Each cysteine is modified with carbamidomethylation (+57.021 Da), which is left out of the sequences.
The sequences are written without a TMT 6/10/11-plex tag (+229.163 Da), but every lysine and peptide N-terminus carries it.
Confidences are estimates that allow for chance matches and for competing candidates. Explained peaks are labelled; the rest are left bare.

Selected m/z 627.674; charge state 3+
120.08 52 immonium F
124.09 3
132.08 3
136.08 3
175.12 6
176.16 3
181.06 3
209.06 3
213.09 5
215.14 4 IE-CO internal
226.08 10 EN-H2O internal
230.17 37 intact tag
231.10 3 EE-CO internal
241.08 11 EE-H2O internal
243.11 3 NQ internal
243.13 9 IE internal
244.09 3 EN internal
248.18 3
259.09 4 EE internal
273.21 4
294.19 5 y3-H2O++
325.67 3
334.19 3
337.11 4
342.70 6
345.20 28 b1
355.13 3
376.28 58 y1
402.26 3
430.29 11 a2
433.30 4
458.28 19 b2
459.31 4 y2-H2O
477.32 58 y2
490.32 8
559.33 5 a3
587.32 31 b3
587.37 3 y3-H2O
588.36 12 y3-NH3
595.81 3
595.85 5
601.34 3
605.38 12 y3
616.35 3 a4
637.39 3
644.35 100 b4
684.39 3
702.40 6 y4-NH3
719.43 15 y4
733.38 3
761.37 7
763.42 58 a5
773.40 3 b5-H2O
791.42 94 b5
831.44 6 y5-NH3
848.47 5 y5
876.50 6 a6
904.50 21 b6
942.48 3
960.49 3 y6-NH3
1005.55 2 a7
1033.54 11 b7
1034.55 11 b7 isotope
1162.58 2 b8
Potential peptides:
- DIEGFLEENQTK (confidence 99%)
PTMs: only the fixed ones; Theoretical neutral mass: 1879.9933 Da; Bonds covered: 11 of 11; From protein: Microtubule-actin cross-linking factor 1, isoforms 1/2/3/4 (Macf1, Q9QXZ0); Location: 3640-3651; Protein's organism: Mus musculus
Probably mixed in: LEECIQDEFGGK, charge 3, m/z 628.33; its peaks: y2 433.30, y3 490.32, b3 601.34, y4 637.39, b4 761.37

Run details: The sample derives from Mus musculus. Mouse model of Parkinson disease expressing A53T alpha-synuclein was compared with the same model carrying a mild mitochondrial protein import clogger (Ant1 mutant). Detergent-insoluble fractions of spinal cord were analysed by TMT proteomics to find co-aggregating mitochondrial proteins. Proteins were proteolysed with trypsin. The mass spectrometer used for acquisition was Orbitrap Fusion Lumos.